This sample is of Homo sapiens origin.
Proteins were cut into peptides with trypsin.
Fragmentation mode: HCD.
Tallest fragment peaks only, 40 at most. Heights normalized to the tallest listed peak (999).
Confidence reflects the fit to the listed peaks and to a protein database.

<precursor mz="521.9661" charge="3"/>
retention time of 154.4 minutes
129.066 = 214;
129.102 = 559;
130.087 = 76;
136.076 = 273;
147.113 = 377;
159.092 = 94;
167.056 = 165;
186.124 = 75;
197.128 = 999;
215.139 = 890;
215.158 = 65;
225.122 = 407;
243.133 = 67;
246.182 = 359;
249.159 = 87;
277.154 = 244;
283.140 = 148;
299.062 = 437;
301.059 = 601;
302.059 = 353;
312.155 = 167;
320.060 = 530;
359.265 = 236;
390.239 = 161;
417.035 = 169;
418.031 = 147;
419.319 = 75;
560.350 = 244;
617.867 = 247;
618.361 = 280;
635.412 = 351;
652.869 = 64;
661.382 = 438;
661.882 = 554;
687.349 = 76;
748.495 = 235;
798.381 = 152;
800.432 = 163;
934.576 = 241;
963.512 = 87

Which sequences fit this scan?
EISN[+0.9840]GKWLLYLVK - 0.99

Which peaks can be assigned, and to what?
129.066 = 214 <?>;
129.102 = 559 <y1-18>;
130.087 = 76 <y1-17>;
136.076 = 273 <Y immonium>;
147.113 = 377 <y1>;
159.092 = 94 <W immonium>;
167.056 = 165 <?>;
186.124 = 75 <int(GK)>;
197.128 = 999 <?>;
215.139 = 890 <a2>;
215.158 = 65 <?>;
225.122 = 407 <b2-18>;
243.133 = 67 <b2>;
246.182 = 359 <y2>;
249.159 = 87 <int(LY-28)>;
277.154 = 244 <int(LY)>;
283.140 = 148 <?>;
299.062 = 437 <?>;
301.059 = 601 <?>;
302.059 = 353 <?>;
312.155 = 167 <b3-18>;
320.060 = 530 <?>;
359.265 = 236 <y3>;
390.239 = 161 <int(LLY)>;
417.035 = 169 <?>;
418.031 = 147 <?>;
419.319 = 75 <?>;
560.350 = 244 <y9^2+>;
617.867 = 247 <y10^2+>;
618.361 = 280 <?>;
635.412 = 351 <y5>;
652.869 = 64 <y11-17^2+>;
661.382 = 438 <y11^2+>;
661.882 = 554 <y11^2+ isotope>;
687.349 = 76 <?>;
748.495 = 235 <y6>;
798.381 = 152 <b7-18>;
800.432 = 163 <?>;
934.576 = 241 <y7>;
963.512 = 87 <?>

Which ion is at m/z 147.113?
The signal at m/z 147.113 corresponds to y1, namely the last residue (K), charge 1+.

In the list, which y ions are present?
y1, y2, y3, y5, y6, y7, y9, y10 and y11.